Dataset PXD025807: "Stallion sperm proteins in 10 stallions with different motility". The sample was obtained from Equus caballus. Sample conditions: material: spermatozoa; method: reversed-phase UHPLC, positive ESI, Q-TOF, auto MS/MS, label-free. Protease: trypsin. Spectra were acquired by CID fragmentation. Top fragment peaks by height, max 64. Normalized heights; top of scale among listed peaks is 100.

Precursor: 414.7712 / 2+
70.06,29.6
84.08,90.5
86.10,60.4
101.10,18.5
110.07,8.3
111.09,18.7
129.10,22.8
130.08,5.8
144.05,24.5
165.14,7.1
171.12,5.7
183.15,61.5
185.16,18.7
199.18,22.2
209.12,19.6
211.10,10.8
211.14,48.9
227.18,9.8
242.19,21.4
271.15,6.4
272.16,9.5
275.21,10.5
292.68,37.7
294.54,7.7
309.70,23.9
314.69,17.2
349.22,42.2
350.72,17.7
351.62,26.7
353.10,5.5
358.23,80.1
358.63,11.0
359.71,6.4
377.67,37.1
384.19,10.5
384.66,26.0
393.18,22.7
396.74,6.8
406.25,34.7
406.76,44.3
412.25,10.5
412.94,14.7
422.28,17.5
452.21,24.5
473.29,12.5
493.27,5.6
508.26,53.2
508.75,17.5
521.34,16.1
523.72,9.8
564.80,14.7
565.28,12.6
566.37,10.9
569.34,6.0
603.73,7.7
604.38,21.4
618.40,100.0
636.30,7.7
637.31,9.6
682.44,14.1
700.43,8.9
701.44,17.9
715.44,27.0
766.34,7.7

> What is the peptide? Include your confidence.
LPPVFKK (99%)

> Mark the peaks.
ion	m/z
y2+	275.21
y3+	422.28
y4+	521.34
y5+	618.40
y5++	309.70
y6+	715.44
y6++	358.23
b2+	211.14
b6+	682.44
y1-H2O+	129.10
y1-NH3+	130.08
a2+	183.15
parent-NH3++	406.25
int PPVFK	569.34
Imm-P	70.06
Imm-K-NH3	84.08
Imm-L/I	86.10

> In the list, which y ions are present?
y2, y3, y4, y5 and y6.

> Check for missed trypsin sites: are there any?
1, namely after K6.

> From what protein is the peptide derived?
Mitochondrial 3-ketoacyl-CoA thiolase-like protein (ACAA2, K9K2H8), residues 235 to 241.